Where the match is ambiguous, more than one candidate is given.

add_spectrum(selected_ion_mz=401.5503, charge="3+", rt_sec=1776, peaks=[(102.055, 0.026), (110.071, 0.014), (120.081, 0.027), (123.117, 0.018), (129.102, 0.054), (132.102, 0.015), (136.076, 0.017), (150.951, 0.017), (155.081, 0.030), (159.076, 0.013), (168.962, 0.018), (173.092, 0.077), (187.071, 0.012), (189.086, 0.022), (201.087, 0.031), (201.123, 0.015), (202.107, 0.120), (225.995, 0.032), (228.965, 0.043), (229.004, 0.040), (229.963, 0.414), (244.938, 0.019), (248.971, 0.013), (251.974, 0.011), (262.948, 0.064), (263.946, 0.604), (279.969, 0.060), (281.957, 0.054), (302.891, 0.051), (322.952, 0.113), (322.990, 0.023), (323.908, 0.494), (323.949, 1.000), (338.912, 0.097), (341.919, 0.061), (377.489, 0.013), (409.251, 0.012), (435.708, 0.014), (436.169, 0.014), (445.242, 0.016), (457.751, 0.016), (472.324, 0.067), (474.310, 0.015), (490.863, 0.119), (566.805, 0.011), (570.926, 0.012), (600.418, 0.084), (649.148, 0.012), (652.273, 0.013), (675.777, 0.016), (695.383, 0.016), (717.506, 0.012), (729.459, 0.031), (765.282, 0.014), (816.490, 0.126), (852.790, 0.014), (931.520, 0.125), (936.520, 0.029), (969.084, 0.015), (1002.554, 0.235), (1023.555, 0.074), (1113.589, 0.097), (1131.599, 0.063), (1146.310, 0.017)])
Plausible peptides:
  AEADSEKARLL (99%)
Formula: C50H87N15O19 | Calculated mass: 1201.6303 Da | Mass error: -1.0 ppm | Intensity explained: 20% | Cleavages seen: 8 of 10 | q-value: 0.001 | Precursor neutral mass: 1201.629 Da
Peaks accounted for:
- y9, 1002.55
- y7, 816.49
- y8, 931.52
- y10-H2O, 1113.59
- y5, 600.42
- a2, 173.09
- y4, 472.32
- y10, 1131.60
- y6, 729.46
- b2, 201.09
- Imm-E, 102.06
- y8-NH3²⁺, 457.75
- y1, 132.10

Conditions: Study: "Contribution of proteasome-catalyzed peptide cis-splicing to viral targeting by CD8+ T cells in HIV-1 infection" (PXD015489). The sample material stems from Homo sapiens. Cells lysed, HLA-I complexes immunoprecipitated with W6/32, peptides acid-eluted, RP-HPLC fractionated (odd/even pools without beta2-microglobulin), label-free LC-MS/MS on Orbitrap Fusion Lumos with de novo sequencing. Sample details: strain: C8166; material: T cell line cells; treatment: HIV-1 IIIB infection; extract: HLA class I-bound peptides (W6/32 immunoprecipitation). The workflow contained no protease digestion step. The data come from Orbitrap Fusion Lumos.